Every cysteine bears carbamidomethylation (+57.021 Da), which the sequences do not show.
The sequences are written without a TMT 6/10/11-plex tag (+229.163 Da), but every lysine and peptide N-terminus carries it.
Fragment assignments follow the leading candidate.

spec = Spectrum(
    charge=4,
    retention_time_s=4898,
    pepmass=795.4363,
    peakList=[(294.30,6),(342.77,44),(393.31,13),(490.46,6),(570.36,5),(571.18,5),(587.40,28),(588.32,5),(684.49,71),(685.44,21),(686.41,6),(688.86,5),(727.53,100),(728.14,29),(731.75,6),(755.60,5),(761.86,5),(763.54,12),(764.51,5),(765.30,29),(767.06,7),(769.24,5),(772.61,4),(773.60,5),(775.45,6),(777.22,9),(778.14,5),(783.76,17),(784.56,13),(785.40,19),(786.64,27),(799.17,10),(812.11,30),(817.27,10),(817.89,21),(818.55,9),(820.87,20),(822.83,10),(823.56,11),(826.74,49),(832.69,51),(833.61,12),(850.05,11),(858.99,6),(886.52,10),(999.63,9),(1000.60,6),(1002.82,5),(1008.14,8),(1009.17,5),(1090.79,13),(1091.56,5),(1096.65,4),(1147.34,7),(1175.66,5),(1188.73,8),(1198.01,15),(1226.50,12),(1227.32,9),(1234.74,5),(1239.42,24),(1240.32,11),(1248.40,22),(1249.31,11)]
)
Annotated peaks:
* 490.46 = y2
* 587.40 = y3
* 294.30 = y3²⁺
* 684.49 = y4
* 342.77 = y4²⁺
* 886.52 = y6
* 999.63 = y7
* 775.45 = b13²⁺
* 1090.79 = b20²⁺
* 727.53 = b20³⁺
* 1147.34 = b21²⁺
* 765.30 = b21³⁺
* 1248.40 = b23²⁺
* 832.69 = b23³⁺
* 570.36 = y3-NH3
* 1096.65 = y8-H2O
* 1239.42 = b23-H2O²⁺
* 393.31 = b6²⁺ or y5²⁺
* 785.40 = y5 or b6
* 799.17 = y21³⁺ or b22³⁺
* 1188.73 = b22-H2O²⁺ or y21-H2O²⁺
* 1198.01 = y21²⁺ or b22²⁺
* 588.32 = y3 iso1
* 685.44 = y4 iso1
* 1000.60 = y7 iso1
Candidate peptides:
- SAGIARPEEGRPVVSGTGNDITTPPNK, very likely
Mods: only the fixed ones | Calculated monoisotopic mass: 3177.7148 Da | Matched intensity: 55% | Observed mass: 3177.716 Da | Order not shown by the fragments: S1-V13, V14-D20, N26-K27

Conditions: Organism of origin: Homo sapiens. Peptides were generated by digestion with trypsin. Acquired on Orbitrap Fusion with CID. MS2 resolution: low (0.5 m/z tolerance).